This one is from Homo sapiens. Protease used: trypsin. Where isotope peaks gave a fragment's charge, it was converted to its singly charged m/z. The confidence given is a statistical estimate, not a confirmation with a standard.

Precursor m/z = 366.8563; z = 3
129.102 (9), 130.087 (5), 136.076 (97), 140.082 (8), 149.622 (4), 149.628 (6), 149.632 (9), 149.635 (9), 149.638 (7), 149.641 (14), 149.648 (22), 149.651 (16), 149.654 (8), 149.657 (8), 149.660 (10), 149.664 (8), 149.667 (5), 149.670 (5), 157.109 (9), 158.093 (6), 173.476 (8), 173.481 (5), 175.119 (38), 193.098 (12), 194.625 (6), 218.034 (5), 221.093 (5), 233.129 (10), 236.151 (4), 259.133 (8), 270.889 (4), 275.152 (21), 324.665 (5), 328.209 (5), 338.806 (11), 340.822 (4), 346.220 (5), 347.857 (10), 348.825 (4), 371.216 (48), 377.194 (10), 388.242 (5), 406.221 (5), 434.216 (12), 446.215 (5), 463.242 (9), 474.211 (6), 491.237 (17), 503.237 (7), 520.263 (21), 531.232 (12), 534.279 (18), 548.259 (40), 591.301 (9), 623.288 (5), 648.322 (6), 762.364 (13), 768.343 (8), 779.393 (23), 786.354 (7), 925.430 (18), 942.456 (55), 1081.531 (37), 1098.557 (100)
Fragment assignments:
mz,ion
175.119,y1
388.242,y3
194.625,y3++
779.393,y8
942.456,y9
377.194,b3
434.216,b4
491.237,b5
548.259,b6
768.343,b8
157.109,y1-H2O
158.093,y1-NH3
371.216,y3-NH3
534.279,y4-NH3
591.301,y5-NH3
648.322,y6-NH3
324.665,y6-NH3++
762.364,y8-NH3
925.430,y9-NH3
474.211,b5-NH3
531.232,b6-NH3
406.221,a4
463.242,a5
520.263,a6
1098.557,p
193.098,YG-CO internal
221.093,YG internal
136.076,Imm-Y
Hits:
  RYGGGGYGRR: near certain, 99%
Calculated mass: 1097.5479 Da | Mass error: -0.7 ppm | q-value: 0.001 | Observed mass: 1097.547 Da | Order not fixed by the main ion series: none